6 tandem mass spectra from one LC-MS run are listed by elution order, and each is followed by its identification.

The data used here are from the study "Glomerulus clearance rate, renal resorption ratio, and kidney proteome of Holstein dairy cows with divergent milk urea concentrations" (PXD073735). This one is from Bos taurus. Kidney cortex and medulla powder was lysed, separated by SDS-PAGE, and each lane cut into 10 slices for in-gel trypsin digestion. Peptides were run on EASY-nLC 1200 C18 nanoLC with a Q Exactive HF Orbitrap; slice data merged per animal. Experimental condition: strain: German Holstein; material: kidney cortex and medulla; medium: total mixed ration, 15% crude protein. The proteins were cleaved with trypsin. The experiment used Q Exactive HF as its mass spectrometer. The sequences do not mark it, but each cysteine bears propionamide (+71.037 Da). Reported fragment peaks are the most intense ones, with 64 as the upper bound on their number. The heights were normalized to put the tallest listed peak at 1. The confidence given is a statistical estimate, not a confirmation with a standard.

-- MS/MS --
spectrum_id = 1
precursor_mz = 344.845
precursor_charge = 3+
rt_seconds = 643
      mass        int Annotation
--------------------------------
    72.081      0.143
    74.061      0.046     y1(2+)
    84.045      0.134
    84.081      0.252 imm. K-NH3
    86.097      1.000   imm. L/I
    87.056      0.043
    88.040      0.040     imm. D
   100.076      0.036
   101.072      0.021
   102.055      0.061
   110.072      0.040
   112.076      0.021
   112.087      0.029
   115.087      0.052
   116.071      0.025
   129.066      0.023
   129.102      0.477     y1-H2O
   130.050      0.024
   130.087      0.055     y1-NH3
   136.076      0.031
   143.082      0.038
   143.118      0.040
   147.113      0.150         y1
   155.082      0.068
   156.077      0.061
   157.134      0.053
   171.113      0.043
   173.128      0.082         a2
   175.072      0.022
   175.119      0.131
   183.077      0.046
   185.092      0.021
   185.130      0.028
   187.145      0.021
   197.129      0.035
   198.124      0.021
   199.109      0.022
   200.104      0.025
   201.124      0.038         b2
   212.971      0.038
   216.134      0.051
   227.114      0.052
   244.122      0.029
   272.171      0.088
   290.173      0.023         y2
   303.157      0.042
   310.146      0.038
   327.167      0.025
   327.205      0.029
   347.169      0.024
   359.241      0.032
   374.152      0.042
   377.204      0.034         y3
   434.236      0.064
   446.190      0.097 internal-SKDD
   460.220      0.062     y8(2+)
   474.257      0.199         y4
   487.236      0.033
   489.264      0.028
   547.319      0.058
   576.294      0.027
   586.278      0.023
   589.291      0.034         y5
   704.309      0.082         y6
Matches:
  ISKDDPSE(me)K | 90%
Molecular formula: C43H73N11O18
Calculated mass: 1031.5135 Da
Matched intensity: 56%
Bond coverage: 8 of 8
Precursor neutral mass: 1031.513 Da

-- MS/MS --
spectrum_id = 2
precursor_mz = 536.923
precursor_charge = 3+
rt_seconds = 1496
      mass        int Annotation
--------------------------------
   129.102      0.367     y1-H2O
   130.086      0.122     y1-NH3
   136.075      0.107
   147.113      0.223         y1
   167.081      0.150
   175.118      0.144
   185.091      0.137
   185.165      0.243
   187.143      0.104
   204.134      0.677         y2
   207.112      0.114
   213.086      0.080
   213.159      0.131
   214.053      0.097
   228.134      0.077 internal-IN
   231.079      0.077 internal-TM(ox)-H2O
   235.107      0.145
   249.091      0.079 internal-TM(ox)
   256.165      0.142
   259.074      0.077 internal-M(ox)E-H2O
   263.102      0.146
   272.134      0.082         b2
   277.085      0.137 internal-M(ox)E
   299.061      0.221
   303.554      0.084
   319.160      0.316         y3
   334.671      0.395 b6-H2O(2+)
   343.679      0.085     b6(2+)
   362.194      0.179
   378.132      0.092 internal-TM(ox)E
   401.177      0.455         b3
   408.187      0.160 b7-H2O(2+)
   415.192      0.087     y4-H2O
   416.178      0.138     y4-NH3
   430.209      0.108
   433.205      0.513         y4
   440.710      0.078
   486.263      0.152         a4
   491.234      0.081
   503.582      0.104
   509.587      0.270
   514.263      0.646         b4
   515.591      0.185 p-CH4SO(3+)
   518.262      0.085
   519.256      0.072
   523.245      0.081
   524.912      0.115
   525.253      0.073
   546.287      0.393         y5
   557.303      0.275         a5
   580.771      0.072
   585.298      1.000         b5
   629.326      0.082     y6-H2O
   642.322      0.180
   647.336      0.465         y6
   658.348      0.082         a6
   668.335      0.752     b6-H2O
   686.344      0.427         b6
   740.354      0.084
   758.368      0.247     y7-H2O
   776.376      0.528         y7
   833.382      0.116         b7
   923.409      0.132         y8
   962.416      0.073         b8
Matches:
  RDEIATM(ox)ETINN(deam)GK | 99%
Molecular formula: C64H109N19O27S
Calculated mass: 1607.7461 Da
Matched intensity: 73%
Bond coverage: 12 of 13
Taxon: Bos taurus
Precursor neutral mass: 1607.747 Da

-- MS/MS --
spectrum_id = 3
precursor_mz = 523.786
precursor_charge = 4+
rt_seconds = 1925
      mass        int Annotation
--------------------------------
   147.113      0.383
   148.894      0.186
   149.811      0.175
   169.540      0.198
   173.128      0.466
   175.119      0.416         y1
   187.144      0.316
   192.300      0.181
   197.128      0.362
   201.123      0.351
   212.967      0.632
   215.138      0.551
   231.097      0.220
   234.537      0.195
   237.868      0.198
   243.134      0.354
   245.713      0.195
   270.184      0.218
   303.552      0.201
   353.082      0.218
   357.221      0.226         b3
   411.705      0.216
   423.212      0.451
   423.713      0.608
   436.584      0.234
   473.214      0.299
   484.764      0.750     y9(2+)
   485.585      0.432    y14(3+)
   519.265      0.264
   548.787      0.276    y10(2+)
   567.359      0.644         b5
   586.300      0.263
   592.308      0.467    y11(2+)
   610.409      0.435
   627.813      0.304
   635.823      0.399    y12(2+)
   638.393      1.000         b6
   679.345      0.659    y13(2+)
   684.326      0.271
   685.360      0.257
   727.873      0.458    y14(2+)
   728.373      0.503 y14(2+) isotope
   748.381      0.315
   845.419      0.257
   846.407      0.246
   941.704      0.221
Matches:
  SRLPIAPSSSQGGTEPRPVR | 90%
Molecular formula: C88H150N30O29
Calculated mass: 2091.1185 Da
Matched intensity: 38%
Bond coverage: 9 of 19
Taxon: Bos taurus
Precursor neutral mass: 2091.115 Da

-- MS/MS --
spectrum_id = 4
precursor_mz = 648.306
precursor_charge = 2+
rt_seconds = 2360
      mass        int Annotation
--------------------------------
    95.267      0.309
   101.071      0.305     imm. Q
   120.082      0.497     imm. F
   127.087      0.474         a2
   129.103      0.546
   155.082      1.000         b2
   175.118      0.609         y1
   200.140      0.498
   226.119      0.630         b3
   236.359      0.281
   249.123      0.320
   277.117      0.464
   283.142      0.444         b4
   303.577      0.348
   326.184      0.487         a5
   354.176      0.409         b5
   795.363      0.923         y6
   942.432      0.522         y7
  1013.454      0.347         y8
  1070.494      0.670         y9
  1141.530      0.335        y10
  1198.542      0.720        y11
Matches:
  PGAGAFSEEQFR | 99%
Molecular formula: C57H82N16O19
Calculated mass: 1294.5942 Da
Matched intensity: 75%
Bond coverage: 7 of 11
Taxon: Bos taurus
Precursor neutral mass: 1294.597 Da

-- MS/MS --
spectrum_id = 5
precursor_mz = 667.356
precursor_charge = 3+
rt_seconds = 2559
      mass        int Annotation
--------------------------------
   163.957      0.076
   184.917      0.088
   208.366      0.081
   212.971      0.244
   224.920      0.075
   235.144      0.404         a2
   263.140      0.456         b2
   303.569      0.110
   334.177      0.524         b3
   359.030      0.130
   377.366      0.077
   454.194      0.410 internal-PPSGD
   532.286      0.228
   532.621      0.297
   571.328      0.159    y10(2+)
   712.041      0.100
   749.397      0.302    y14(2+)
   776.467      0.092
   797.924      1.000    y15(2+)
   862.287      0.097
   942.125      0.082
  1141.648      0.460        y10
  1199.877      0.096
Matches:
  VYAAPPSGDPAVETKEIVR as its M+1 isotope | 90%
Molecular formula: C89H143N23O29
Calculated mass: 1998.0422 Da
Matched intensity: 66%
Bond coverage: 5 of 18
Taxon: Bos taurus
Precursor neutral mass: 1999.046 Da (M+1 peak)

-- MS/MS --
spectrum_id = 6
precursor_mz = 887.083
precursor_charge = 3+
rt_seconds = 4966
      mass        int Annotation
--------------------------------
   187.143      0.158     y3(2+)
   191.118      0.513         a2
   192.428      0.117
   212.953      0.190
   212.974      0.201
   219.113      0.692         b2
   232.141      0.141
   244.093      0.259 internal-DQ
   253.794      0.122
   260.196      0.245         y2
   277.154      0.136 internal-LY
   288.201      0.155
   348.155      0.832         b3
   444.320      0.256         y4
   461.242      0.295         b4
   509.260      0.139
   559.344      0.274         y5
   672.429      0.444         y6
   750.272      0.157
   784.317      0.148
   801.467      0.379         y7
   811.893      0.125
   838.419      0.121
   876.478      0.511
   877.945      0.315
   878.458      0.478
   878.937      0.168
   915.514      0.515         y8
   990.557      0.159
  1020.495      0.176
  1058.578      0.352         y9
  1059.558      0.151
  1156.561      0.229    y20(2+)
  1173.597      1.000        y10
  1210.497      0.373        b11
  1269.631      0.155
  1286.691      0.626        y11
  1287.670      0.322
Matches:
  AFELYDQDGNGYIDE(me)NELDALLK | 90%
Molecular formula: C118H175N27O43
Calculated mass: 2658.2337 Da
Matched intensity: 65%
Bond coverage: 14 of 22
Taxon: Bos taurus
Precursor neutral mass: 2658.227 Da